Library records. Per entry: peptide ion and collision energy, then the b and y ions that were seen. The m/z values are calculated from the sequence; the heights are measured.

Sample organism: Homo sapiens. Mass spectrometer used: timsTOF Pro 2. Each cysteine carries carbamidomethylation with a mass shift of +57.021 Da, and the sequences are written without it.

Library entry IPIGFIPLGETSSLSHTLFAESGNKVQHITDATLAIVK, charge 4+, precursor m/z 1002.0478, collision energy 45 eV
528.318	28	b_5
591.348	56	y_11++
641.402	100	b_6
825.448	56	b_16++
898.007	90	y_17++
931.546	69	y_9
1071.581	56	y_20++
1178.647	28	y_22++
1309.747	64	y_12
1425.799	74	b_14

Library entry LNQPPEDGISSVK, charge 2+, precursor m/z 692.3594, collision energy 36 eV
228.134	10	b_2
356.193	20	b_3
420.245	11	y_4
590.351	56	y_6
705.378	9	y_7
931.473	62	y_9
1028.526	100	y_10
1156.584	10	y_11

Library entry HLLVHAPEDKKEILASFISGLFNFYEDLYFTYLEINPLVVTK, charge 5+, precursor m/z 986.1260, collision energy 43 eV
251.150	44	b_2
328.721	71	y_6++
336.203	55	b_6++
347.229	59	y_3
446.297	30	y_4
463.303	55	b_4
506.764	100	b_9++
559.381	25	y_5
600.362	25	b_5
656.434	49	y_6
671.399	13	b_6
770.477	11	y_7
883.561	54	y_8
891.499	23	b_16++
965.033	36	b_17++
1012.604	26	y_9
1125.688	38	y_10
1288.751	49	y_11
1354.234	45	b_24++
1389.799	11	y_12

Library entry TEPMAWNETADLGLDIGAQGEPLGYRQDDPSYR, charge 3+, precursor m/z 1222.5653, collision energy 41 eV
522.267	20	y_4
530.228	68	b_5
637.294	48	y_5
716.307	20	b_6
733.855	44	y_12++
954.945	64	y_17++
959.393	20	b_8
1210.596	42	y_22++
1359.589	26	b_12
1475.694	48	y_27++
1568.734	100	y_28++
1644.721	22	b_15

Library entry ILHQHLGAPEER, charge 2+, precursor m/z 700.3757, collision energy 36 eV
227.175	38	b_2
304.162	75	y_2
364.234	48	b_3
492.293	28	b_4
530.257	52	y_4
601.294	42	y_5
629.352	37	b_5
658.315	42	y_6
742.436	25	b_6
771.400	37	y_7
799.457	26	b_7
870.494	10	b_8
908.458	100	y_8
1036.517	64	y_9
1096.590	10	b_10
1173.576	22	y_10
1225.632	21	b_11

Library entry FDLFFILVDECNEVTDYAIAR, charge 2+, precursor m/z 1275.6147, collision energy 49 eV
246.156	62	y_2
359.240	75	y_3
376.187	37	b_3
430.277	66	y_4
523.255	34	b_4
593.341	33	y_5
670.324	68	b_5
708.367	76	y_6
783.408	99	b_6
809.415	89	y_7
896.492	81	b_7
908.484	100	y_8
995.560	39	b_8
1037.526	61	y_9
1110.587	51	b_9
1151.569	59	y_10
1239.630	34	b_10
1311.600	58	y_11
1399.660	29	b_11
1440.642	34	y_12
1555.669	57	y_13
1642.746	44	b_13
1654.738	27	y_14

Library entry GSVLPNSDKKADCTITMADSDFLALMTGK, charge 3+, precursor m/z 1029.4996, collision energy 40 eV
244.129	67	b_3
305.182	77	y_3
357.213	21	b_4
436.222	14	y_4
549.301	90	b_11++
620.344	36	y_6
733.428	14	y_7
737.354	49	b_14++
793.896	36	b_15++
807.399	46	y_15++
909.940	74	b_17++
945.458	34	b_18++
995.523	14	y_9
1002.972	44	b_19++
1026.558	60	b_10
1197.582	14	y_11
1234.078	100	b_23++
1268.619	63	y_12
1269.596	96	b_24++
1365.643	64	y_25++
1399.660	30	y_13
1442.182	53	b_27++
1586.784	33	b_15

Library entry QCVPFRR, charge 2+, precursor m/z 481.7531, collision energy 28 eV
289.096	23	b_2
575.341	85	y_4
674.410	66	y_5
788.387	64	b_6
834.440	100	y_6

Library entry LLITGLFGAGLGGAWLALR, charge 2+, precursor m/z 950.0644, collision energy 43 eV
288.203	74	y_2
441.307	68	b_4
472.324	29	y_4
498.329	100	b_5
611.413	15	b_6
843.484	100	y_8
1013.589	15	y_10
1141.648	54	y_12
1288.716	71	y_13
1458.822	16	y_15
1672.953	16	y_17

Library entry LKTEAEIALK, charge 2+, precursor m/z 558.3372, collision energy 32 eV
242.186	26	b_2
260.197	15	y_2
331.234	36	y_3
343.234	64	b_3
573.361	12	y_5
644.398	62	y_6
672.356	68	b_6
773.440	33	y_7
785.440	36	b_7
856.477	49	b_8
874.488	100	y_8
1002.583	14	y_9

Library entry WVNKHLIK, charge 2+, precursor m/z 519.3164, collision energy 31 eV
260.197	27	y_2
286.155	100	b_2
373.281	27	y_3
400.198	11	b_3
510.340	63	y_4
528.293	28	b_4
638.435	48	y_5
665.352	21	b_5
752.478	23	y_6
778.436	20	b_6
851.546	10	y_7
891.520	24	b_7

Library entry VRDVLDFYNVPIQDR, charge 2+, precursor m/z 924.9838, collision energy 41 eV
371.204	89	b_3
628.341	96	y_5
698.383	39	b_6
727.410	100	y_6
1151.584	96	y_9
1221.626	89	b_10
1674.849	75	b_14